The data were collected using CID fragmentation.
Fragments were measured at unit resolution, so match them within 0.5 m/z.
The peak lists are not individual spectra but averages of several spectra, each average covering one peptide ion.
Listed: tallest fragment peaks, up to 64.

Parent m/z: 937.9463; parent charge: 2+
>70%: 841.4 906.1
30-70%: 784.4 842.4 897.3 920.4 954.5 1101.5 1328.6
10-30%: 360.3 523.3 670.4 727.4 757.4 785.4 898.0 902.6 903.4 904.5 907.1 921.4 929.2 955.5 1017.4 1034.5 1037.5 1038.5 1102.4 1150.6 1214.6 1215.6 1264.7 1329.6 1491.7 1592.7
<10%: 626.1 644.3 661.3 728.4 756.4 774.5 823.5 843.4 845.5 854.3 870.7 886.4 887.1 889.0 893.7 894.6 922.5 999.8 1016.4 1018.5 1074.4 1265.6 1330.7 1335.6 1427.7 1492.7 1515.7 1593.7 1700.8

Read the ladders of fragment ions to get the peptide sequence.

A neutral mass of 1873.878 Da follows from the precursor at m/z 937.9463 with charge 2+.

The y series goes from the C-terminus, and its starting value is water plus a proton (19.018):
y? 360.3: +341.3 = a gap (residues unknown)
y? 523.3: +163.0 = Y
y? 670.4: +147.1 = F
y? 727.4: +57.0 = G
y? 784.4: +57.0 = G
y? 841.4: +57.0 = G
y? 954.5: +113.1 = L/I
y? 1101.5: +147.0 = a gap consistent with F, or M(+15.99)
y? 1214.6: +113.1 = L/I
y? 1328.6: +114.0 = N
y? 1491.7: +163.1 = Y
y? 1592.7: +101.0 = T
Gap between the last y ion and the whole peptide (MH+): 282.2 = a gap (residues unknown)

We read the b series from the N-terminus, starting from a proton (1.007):
b? 661.3: +660.3 = a gap (residues unknown)
b? 774.5: +113.2 = L/I
b? 1034.5: +260.0 = a gap, perhaps E + M, or F + L/I, or L/I + M(+15.99), or P + Y
b? 1515.7: +481.2 = a gap (residues unknown)
b? 1700.8: +185.1 = a gap, perhaps A + N, or G + K/Q
Remainder from the last b ion to MH+ minus water: 156.1 = R

The steps fix <gap 282.2>TYNL<gap 147.0>LGGGFY<gap 185.1>R, where a mass stands for residues that they leave open. Each L may be isoleucine.

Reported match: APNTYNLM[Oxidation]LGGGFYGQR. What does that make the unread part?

282.2 = APN (calculated 282.133)
147.0 = M[Oxidation] (calculated 147.035)
185.1 = GQ (calculated 185.080)
The whole peptide comes to 1873.878 Da, against 1873.878 measured.

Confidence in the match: near certain
Ion assignments: y3 360.3 | y4 523.3 | b6-NH3 644.3 | b6 661.3 | y5 670.4 | y6 727.4 | y6 13C 728.4 | b7-H2O 756.4 | b7-NH3 757.4 | b7 774.5 | y7 784.4 | y7 13C 785.4 | y8-H2O 823.5 | y8 841.4 | y8 13C 842.4 | y16++ 902.6 | parent-H2O++ 929.2 | y9 954.5 | y9 13C 955.5 | b9-H2O 1016.4 | b9-NH3 1017.4 | b9-NH3 13C 1018.5 | b9 1034.5 | b10-NH3 1074.4 | y10 1101.5 | y10 13C 1102.4 | y11 1214.6 | y11 13C 1215.6 | y12 1328.6 | y12 13C 1329.6 | b13-NH3 1335.6 | y13 1491.7 | y13 13C 1492.7 | b14 1515.7 | y14 1592.7 | y14 13C 1593.7 | b16 1700.8